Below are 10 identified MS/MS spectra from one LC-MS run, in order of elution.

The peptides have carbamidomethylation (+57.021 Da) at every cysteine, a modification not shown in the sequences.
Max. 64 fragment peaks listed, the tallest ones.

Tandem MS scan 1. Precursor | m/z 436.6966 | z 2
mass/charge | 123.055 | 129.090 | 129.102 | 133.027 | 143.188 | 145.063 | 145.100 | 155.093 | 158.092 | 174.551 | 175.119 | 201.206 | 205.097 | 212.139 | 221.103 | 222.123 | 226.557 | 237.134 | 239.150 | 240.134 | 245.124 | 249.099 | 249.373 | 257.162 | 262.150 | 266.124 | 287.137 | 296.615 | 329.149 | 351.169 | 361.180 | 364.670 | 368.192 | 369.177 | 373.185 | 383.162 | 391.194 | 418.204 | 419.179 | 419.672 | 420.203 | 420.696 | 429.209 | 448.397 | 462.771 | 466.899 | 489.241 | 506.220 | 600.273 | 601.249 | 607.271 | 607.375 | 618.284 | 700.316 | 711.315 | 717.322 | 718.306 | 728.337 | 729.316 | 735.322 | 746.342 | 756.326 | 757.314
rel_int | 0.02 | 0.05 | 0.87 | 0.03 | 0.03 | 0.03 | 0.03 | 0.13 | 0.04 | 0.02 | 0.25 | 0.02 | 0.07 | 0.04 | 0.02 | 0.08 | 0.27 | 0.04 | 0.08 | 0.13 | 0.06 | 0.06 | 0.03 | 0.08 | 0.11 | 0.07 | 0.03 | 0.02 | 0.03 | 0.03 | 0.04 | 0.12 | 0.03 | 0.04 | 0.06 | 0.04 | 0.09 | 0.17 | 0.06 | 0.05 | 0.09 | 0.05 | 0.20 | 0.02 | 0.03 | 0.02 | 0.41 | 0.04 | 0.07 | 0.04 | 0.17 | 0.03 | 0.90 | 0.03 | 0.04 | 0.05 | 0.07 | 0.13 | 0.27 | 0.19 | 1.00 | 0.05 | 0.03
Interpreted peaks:
158.09  y1-NH3
175.12  y1
245.12  y2-NH3
249.10  b2-NH3
262.15  y2
266.12  b2
373.19  y3-H2O
391.19  y3
506.22  y4
607.27  y5
717.32  y6-H2O
718.31  y6-NH3
735.32  y6
Ranked matches:
* HQTDESR (0.99)
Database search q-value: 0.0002 | Protein: SCD domain-containing protein (FOMPIDRAFT_1116844, S8EG01)

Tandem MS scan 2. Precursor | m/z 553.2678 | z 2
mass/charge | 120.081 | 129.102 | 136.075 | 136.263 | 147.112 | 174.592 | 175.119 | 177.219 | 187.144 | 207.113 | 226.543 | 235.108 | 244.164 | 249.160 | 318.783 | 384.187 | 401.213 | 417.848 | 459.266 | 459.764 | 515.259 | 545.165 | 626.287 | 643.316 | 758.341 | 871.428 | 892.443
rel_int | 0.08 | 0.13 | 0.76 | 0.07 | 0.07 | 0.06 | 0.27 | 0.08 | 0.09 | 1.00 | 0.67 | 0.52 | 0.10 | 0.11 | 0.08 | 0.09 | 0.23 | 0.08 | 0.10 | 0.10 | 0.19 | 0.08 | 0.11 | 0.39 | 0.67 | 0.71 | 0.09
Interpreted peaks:
136.08  Y immonium
175.12  y1
207.11  a2
235.11  b2
384.19  y3-NH3
401.21  y3
515.26  y4
626.29  y5-NH3
643.32  y5
758.34  y6
871.43  y7
Ranked matches:
* AYLDQNPER (0.99)
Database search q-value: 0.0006

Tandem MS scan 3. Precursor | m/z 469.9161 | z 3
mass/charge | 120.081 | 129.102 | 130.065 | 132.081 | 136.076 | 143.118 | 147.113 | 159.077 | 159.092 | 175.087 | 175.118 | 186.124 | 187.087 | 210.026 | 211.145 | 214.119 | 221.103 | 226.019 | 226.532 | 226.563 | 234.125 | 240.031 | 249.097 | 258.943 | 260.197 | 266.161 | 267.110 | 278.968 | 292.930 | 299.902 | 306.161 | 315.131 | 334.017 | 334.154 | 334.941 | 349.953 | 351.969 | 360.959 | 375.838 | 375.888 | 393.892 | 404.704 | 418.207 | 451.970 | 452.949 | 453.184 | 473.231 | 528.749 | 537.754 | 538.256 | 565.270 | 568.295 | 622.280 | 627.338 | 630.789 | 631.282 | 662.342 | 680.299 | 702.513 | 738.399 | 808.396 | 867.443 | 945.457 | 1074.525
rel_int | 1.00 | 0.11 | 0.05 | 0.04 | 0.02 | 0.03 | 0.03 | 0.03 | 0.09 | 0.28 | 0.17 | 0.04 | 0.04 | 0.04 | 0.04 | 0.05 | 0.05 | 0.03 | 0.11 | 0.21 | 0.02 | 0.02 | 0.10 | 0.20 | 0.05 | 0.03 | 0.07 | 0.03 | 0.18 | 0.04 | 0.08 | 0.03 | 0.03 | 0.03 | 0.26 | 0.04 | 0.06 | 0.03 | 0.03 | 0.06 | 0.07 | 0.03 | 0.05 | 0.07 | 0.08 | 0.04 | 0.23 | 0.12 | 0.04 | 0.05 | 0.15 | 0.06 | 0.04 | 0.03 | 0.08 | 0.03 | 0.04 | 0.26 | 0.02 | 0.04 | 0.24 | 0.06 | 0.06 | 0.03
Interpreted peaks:
143.12  a2
175.12  y1
568.30  y4
738.40  y6
867.44  y7
Ranked matches:
* IGEQLEAVHQQR (0.90)
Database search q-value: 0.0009
Further peaks fit a co-eluting peptide: FWEHKDFQDR (3+), giving b2 334.15, y3 418.21, y4 565.27, y5 680.30, y6 808.40, y7 945.46

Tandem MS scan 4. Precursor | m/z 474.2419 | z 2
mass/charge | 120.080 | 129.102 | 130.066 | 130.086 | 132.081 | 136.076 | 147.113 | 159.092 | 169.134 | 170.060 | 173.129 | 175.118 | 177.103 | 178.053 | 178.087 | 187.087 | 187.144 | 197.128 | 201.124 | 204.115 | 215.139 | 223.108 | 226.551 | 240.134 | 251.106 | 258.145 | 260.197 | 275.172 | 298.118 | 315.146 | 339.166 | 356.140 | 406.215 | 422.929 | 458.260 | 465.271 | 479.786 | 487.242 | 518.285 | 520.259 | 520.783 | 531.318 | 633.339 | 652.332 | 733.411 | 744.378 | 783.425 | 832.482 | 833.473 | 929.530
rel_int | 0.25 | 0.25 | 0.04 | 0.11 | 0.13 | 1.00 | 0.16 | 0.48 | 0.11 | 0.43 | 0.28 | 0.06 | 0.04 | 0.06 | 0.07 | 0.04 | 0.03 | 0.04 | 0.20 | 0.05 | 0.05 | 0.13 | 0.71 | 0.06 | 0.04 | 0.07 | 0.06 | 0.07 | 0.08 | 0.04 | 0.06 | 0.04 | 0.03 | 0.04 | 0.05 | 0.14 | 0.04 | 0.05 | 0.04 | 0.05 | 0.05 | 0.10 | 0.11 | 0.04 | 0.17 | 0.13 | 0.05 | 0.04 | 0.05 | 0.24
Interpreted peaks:
129.10  y1-H2O
130.09  y1-NH3
147.11  y1
159.09  W immonium
258.15  y2-NH3
275.17  y2
298.12  b2-NH3
315.15  b2
406.22  y3
520.26  y4
633.34  y5
744.38  y6-NH3
Ranked matches:
* WQLNMQK (0.99)
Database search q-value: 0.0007
Further peaks fit a co-eluting peptide: YSLEPVSKELEK (3+), giving b2 251.11, y4 518.29, y6 733.41, y7 832.48, y8 929.53

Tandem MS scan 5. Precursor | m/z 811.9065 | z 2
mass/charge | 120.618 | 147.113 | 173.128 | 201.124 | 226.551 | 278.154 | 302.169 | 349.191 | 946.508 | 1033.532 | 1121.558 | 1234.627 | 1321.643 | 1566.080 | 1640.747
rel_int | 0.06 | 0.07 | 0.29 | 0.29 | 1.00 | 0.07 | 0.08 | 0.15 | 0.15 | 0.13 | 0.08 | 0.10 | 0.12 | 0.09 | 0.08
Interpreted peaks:
147.11  y1
173.13  a2
201.12  b2
278.15  y2
302.17  b3
349.19  y3
946.51  y10
1033.53  y11
1234.63  y14
1321.64  y15
Ranked matches:
* SLTSGGSSGGEGALIAMK (0.90)
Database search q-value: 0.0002 | Protein: amidase (FOMPIDRAFT_1113035, S8EMD2)

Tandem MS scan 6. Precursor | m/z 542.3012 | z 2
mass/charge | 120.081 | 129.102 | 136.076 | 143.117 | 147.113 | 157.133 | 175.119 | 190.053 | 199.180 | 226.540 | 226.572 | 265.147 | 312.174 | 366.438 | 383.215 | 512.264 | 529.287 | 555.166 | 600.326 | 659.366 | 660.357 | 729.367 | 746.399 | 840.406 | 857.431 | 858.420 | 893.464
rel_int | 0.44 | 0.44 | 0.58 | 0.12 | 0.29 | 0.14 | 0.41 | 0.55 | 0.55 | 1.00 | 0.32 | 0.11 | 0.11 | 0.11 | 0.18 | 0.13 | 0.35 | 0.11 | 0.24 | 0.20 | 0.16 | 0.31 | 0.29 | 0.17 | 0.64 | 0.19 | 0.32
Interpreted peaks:
175.12  y1
199.18  a2
265.15  y4++
512.26  y4-NH3
529.29  y4
600.33  y5
729.37  y6
840.41  y7-NH3
857.43  y7
Ranked matches:
* LLQEAPWAR (0.99)
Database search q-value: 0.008

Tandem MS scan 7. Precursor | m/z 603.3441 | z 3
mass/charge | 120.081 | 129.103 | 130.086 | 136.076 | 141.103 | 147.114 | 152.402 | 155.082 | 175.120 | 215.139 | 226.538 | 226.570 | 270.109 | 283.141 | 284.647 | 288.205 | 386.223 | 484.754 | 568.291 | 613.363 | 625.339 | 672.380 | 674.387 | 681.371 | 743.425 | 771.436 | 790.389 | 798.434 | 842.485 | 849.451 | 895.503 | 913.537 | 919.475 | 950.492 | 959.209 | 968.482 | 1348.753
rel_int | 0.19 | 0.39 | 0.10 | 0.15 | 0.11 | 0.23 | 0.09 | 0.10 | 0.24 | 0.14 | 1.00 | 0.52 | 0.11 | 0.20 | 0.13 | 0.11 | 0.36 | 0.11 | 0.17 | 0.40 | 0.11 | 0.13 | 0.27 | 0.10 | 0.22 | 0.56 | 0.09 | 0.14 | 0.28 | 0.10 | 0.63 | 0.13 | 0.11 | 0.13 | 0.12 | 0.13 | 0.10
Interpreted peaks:
141.10  a2
175.12  y1
283.14  internal PGQ
288.21  y2
613.36  y5
743.43  b7
798.43  y7
842.49  b8
895.50  y8
913.54  b9
Ranked matches:
* APPHILNVAPGQPVELR (0.90)
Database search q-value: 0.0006

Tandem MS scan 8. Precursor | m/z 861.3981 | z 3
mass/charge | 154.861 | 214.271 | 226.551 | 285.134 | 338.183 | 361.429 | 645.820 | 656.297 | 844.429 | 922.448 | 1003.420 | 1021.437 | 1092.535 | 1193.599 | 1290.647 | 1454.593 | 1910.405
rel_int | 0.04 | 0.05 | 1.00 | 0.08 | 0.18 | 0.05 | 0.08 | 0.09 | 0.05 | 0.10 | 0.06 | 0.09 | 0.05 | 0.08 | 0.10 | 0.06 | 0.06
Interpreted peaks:
285.13  b2
338.18  y2
645.82  y11++
656.30  b5
922.45  y7
1003.42  b8-H2O
1021.44  b8
1092.54  y9
1193.60  y10
1290.65  y11
Ranked matches:
* FHEEIYSDPSSPTGLNQNLDYR (0.90)
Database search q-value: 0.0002 | Protein: Xylanolytic transcriptional activator regulatory domain-containing protein (FOMPIDRAFT_63796, S8DK21)

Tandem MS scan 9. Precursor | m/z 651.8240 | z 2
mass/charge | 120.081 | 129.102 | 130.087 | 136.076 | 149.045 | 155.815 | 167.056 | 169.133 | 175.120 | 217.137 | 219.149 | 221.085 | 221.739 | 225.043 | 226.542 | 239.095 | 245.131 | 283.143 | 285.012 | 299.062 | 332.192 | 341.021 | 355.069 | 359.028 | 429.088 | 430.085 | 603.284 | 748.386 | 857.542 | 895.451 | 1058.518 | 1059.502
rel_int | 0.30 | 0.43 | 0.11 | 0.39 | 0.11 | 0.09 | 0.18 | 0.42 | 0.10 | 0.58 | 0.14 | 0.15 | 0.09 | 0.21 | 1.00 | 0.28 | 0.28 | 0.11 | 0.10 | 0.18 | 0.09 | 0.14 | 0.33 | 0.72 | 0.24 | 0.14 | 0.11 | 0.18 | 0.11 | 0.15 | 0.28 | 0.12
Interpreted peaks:
120.08  F immonium
129.10  y1-H2O
130.09  y1-NH3
136.08  Y immonium
217.14  a2
245.13  b2
332.19  y3
748.39  y7
895.45  y8
1058.52  y9
Ranked matches:
* IMYFTDSLANK (0.90)
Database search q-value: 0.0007 | Protein: SMP-30/Gluconolactonase/LRE-like region domain-containing protein (FOMPIDRAFT_50998, S8EFR9)

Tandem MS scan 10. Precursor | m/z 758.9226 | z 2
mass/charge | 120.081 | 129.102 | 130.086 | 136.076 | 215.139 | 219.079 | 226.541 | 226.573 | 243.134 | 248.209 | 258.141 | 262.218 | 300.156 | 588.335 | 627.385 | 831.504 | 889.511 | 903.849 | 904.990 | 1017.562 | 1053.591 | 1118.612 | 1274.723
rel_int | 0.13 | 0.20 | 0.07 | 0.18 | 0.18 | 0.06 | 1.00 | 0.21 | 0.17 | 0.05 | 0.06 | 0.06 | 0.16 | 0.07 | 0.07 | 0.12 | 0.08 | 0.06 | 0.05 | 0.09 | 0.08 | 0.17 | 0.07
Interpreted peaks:
129.10  y1-H2O
130.09  y1-NH3
215.14  a2
243.13  b2
300.16  b3
831.50  y8
1017.56  y9
1118.61  y10
1274.72  y12
Ranked matches:
* IEGVTWSLTQGVVK (0.90)
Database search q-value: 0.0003

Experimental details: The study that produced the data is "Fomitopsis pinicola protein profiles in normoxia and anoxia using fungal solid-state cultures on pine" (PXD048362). The biological material was derived from Fomitopsis pinicola. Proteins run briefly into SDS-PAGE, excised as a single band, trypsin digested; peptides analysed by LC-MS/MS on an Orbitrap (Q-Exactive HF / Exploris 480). The protease here was trypsin. For these measurements the instrument was Orbitrap Exploris 480.